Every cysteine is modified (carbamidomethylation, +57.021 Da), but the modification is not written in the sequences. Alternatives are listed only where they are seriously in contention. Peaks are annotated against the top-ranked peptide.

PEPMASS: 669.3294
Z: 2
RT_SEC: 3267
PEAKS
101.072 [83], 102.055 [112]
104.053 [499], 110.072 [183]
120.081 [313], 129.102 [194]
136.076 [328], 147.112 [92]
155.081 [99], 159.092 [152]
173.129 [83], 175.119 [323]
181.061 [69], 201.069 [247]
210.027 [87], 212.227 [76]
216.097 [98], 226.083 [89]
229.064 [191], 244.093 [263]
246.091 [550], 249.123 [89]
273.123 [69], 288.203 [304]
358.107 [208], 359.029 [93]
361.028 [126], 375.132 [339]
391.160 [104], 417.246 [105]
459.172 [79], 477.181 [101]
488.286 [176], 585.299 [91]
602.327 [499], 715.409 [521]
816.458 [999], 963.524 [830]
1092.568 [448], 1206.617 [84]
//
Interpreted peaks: nothing assigned
Hits: unidentified

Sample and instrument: Digestion: trypsin.